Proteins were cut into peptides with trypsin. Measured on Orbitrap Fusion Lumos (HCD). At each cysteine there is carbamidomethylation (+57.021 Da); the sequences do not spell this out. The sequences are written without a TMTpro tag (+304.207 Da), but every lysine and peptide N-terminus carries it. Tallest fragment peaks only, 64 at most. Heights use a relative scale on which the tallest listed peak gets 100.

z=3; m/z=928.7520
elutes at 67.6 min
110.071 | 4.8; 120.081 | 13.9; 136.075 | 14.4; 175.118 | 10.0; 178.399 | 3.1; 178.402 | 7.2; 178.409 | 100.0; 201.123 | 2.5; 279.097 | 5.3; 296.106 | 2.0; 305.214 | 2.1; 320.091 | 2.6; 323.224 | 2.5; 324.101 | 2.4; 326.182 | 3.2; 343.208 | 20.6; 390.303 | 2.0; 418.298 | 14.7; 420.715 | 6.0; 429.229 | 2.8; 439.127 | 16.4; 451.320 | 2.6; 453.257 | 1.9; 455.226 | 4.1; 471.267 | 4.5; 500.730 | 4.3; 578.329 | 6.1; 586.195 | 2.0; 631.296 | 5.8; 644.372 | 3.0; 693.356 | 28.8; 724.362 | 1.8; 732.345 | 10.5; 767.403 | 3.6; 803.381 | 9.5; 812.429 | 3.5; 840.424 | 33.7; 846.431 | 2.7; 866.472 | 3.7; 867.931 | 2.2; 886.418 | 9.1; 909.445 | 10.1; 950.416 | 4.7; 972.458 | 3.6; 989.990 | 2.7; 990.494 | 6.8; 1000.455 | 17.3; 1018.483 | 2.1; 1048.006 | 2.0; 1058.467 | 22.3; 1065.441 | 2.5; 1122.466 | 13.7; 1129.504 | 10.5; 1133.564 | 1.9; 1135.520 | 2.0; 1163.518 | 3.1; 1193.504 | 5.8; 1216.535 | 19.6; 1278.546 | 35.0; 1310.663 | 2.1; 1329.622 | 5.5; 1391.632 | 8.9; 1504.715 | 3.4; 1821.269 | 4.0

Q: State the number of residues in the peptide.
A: Residues: 21.

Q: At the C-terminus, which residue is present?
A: Arginine [R].

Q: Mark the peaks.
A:
175.118  y1+ +R
343.208  y3+ +PA
471.267  y4+ +Q
631.296  y5+ +C
732.345  y6+ +T
803.381  y7+ +A
950.416  y8+ +M[Oxidation]
1065.441  y9+ +D
1122.466  y10+ +G
1193.504  y11+ +A
418.298  b1+ +I
578.329  b2+ +C
693.356  b3+ +D
840.424  b4+ +F
1000.455  b5+ +C
1163.518  b6+ +Y
1278.546  b7+ +D
1391.632  b8+ +L
1504.715  b9+ +L
326.182  y3-NH3+
453.257  y4-H2O+
886.418  y8-CH4SO+
1058.467  y10-CH4SO+
1129.504  y11-CH4SO+
1216.535  y12-CH4SO+
1329.622  y13-CH4SO+
390.303  a1+
812.429  a4+
972.458  a5+
1135.520  a6+
201.123  internal LS
279.097  internal YD
296.106  internal CY-CO
320.091  internal GDM[Oxidation]
324.101  internal CY
439.127  internal CYD
586.195  internal DFCY
120.081  Imm-F
136.075  Imm-Y
305.214  cleaved tag

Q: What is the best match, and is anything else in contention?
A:
* ICDFCYDLLSAGDM[Oxidation]ATCQPAR [0.99]

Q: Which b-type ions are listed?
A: b1, b2, b3, b4, b5, b6, b7, b8 and b9.